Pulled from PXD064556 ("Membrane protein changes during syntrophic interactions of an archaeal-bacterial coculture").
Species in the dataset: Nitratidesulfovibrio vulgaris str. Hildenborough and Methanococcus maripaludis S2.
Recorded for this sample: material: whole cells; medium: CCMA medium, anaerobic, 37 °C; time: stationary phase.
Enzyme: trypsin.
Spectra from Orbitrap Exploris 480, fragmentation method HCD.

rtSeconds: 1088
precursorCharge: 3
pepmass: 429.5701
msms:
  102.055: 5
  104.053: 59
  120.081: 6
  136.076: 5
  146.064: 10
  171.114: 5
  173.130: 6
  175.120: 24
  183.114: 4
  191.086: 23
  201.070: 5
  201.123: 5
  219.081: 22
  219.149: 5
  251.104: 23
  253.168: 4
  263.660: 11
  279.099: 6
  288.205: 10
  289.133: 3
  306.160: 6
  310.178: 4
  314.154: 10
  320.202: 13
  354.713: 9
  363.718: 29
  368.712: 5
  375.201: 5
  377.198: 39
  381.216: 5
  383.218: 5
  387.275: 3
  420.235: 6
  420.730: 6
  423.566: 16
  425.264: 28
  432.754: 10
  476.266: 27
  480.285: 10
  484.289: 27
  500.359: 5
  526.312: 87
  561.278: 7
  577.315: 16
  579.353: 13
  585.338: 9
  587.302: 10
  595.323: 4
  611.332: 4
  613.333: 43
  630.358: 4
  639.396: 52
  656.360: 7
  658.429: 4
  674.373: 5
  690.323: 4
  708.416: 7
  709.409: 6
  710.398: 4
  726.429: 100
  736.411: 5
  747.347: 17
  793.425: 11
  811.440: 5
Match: IRVDEPTVAMR
Confidence: 0.99
Chemical formula: C54H95N17O17S
Calculated mass: 1285.6813 Da
Explained intensity: 34%
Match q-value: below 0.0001
Protein match: Large ribosomal subunit assembly factor BipA (typA, Q729W6)
Protein's organism: Nitratidesulfovibrio vulgaris
Measured neutral mass: 1285.688 Da
Annotation: imm. E 102.055; imm. M 104.053; y1 175.120; b2-NH3 253.168; y2-NH3 289.133; y2 306.160; y3 377.198; parent-H2O^3+ 423.566; y4 476.266; b4 484.289; y5 577.315; a5 585.338; y10^2+ 587.302; b5-H2O 595.323; b5 613.333; y6-H2O 656.360; y6 674.373; b7-H2O 793.425; b7 811.440